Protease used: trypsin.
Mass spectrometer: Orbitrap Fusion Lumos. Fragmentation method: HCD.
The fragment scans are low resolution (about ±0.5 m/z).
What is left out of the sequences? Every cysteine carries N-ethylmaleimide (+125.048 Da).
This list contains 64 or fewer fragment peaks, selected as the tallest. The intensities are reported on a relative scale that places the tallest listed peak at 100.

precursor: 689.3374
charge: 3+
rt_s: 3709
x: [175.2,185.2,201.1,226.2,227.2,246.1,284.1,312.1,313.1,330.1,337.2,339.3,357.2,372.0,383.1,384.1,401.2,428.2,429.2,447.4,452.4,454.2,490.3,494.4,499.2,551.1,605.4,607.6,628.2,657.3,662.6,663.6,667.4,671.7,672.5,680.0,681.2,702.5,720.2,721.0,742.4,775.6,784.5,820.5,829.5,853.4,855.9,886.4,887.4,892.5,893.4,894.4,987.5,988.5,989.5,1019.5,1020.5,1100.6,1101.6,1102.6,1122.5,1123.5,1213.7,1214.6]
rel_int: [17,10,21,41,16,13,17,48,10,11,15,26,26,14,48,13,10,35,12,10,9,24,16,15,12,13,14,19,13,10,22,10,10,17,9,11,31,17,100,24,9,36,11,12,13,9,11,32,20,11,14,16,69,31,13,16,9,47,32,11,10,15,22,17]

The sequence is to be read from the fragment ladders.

The neutral mass calculated from the precursor m/z 689.3374 and charge 3+ is 2064.990 Da.

y ions read from the C-terminal end; the starting point is water plus a proton (19.018):
y1 175.2: +156.2 = R
y ion 490.3: +315.1 = possibly C(+125.05) + S, or E + W
y ion 605.4: +115.1 = D
y ion 742.4: +137.0 = H
y ion 829.5: +87.1 = S
y ion 886.4: +56.9 = G
y ion 987.5: +101.1 = T
y ion 1100.6: +113.1 = L/I
y ion 1213.7: +113.1 = L/I
From the last y ion up to MH+: 852.3 = unidentified residues

b series, read from the N-terminus, beginning at a proton (1.007):
b2 357.2: +356.2 = possibly C(+125.05) + K/Q
b3 428.2: +71.0 = A
b4 499.2: +71.0 = A
b5 628.2: +129.0 = E
b7 853.4: +225.2 = possibly K/Q + P

The steps fix (356.2 Da)AAE(225.2 Da)LLTGSHD(315.1 Da)R, where a mass stands for residues that they leave open. Read L as L or I.

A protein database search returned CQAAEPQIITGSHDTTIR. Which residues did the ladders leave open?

- C(+125.05)Q: calculated 356.115, observed 356.2
- PQ: calculated 225.111, observed 225.2
- TTI: calculated 315.179, observed 315.1
Total: 2064.990 Da calculated, 2064.990 Da from the precursor.

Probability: 0.99
Peaks accounted for: 720.2: y13^2+, 987.5: y9, 1100.6: y10, 775.6: y14-H2O^2+, 428.2: b3, 886.4: y8, 1101.6: y10 isotope, 988.5: y9 isotope, 357.2: b2, 1213.7: y11, 201.1: a1, 887.4: y8 isotope, 607.6: y11^2+, 175.2: y1, 671.7: y12^2+, 1214.6: y11 isotope, 490.3: y4, 494.4: y9^2+, 605.4: y5, 372.0: y6^2+, 551.1: y10^2+, 628.2: b5, 829.5: y7, 499.2: b4, 429.2: b3 isotope, 784.5: y14^2+, 330.1: y9^3+, 853.4: b7, 742.4: y6